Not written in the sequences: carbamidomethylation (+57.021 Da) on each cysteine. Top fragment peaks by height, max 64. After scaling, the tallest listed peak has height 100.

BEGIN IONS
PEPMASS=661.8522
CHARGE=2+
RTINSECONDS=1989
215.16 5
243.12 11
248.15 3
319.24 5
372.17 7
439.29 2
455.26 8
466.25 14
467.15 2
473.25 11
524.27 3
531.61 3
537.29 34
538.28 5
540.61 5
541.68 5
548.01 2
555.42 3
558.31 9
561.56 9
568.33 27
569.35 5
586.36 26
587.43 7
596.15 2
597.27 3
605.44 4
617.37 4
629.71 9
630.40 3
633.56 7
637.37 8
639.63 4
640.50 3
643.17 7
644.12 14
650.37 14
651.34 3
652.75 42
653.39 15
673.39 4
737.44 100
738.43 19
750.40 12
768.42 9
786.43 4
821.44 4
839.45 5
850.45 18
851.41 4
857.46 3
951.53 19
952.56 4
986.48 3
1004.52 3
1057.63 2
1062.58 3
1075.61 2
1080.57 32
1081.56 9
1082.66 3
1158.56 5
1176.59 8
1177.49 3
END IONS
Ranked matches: {"IEETISIAM[Oxidation]ATK": 0.99}
Modified residues: oxidation on M9
Formula: C56H99N13O21S
Precursor mass error: +7.5 ppm
Cleavages seen: 11 of 11
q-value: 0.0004
Residues whose order the peaks leave open: none
Annotated peaks:
215.16 a2
243.12 b2
248.15 y2
319.24 y3
372.17 b3
455.26 b4-H2O
466.25 y4
467.15 y4 M+1
473.25 b4
537.29 y5
538.28 y5 M+1
558.31 a5
568.33 b5-H2O
569.35 b5-H2O M+1
586.36 b5
587.43 b5 M+1
605.44 y11(2+)
650.37 y6
651.34 y6 M+1
652.75 parent-H2O(2+)
673.39 b6
737.44 y7
738.43 y7 M+1
768.42 b7-H2O
786.43 b7
839.45 b8-H2O
850.45 y8
851.41 y8 M+1
857.46 b8
951.53 y9
952.56 y9 M+1
986.48 b9-H2O
1004.52 b9
1057.63 b10-H2O
1062.58 y10-H2O
1075.61 b10
1080.57 y10
1081.56 y10 M+1
1158.56 b11-H2O
1176.59 b11
1177.49 b11 M+1

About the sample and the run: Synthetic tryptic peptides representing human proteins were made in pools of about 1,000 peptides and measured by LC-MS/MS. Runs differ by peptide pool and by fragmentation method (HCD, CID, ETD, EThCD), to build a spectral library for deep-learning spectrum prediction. Fragmentation was carried out by CID, with Orbitrap Fusion ETD as the instrument. Low-resolution MS/MS; allow 0.5 m/z on fragment masses. The peptides are synthetic standards.